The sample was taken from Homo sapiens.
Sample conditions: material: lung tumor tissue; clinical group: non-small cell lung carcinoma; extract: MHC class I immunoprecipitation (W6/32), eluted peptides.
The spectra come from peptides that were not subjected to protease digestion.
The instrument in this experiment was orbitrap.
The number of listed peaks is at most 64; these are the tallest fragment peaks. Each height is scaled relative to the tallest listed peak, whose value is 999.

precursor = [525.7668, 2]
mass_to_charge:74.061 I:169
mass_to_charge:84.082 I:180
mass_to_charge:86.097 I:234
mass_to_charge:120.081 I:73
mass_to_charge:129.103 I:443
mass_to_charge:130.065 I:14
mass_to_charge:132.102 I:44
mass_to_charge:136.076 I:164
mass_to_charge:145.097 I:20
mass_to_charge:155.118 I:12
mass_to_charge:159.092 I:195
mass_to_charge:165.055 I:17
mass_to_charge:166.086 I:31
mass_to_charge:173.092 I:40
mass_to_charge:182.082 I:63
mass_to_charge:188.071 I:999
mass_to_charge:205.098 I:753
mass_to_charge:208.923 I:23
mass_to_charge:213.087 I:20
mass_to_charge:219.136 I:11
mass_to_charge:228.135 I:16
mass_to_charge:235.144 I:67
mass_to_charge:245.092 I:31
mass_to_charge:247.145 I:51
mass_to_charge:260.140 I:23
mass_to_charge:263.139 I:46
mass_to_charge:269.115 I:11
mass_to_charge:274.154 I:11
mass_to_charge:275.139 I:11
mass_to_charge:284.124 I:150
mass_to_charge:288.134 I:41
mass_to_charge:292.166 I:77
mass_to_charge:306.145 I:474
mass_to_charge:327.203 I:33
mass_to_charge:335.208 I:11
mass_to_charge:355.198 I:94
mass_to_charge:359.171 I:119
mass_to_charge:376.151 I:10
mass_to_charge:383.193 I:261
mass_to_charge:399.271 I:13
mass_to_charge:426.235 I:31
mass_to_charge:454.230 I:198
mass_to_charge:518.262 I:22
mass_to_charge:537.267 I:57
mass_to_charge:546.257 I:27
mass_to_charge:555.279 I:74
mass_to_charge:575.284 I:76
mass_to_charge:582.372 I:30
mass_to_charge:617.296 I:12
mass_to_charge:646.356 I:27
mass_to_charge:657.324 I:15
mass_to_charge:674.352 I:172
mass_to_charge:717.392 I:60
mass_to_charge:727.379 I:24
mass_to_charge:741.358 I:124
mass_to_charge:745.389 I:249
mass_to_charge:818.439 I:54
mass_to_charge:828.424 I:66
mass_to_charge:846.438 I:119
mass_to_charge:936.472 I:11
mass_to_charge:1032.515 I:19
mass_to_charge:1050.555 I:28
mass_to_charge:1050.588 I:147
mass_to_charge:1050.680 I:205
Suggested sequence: KYPDAVATW (high, 99%)
Chemical formula: C50H71N11O14 | Cleavages seen: 5 of 8 | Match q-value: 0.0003 | From protein: Osteopontin (SPP1, P10451) | Location: 35-43 | Organism: Homo sapiens | Observed mass: 1049.519 Da
Peaks accounted for: y1 = 205.098 | y2 = 306.145 | b2 = 292.166 | b5 = 575.284 | b6 = 674.352 | b7 = 745.389 | b8 = 846.438 | y2-H2O = 288.134 | y3-H2O = 359.171 | y7-H2O = 741.358 | b2-H2O = 274.154 | b2-NH3 = 275.139 | b6-NH3 = 657.324 | b7-H2O = 727.379 | b8-H2O = 828.424 | a6 = 646.356 | a7 = 717.392 | a8 = 818.439 | int(PDA) = 284.124 | int(YPD) = 376.151 | int(PDAV) = 383.193 | int(PDAVA) = 454.230 | int(PDAVAT) = 555.279 | T immonium = 74.061 | K-NH3 immonium = 84.082 | Y immonium = 136.076 | W immonium = 159.092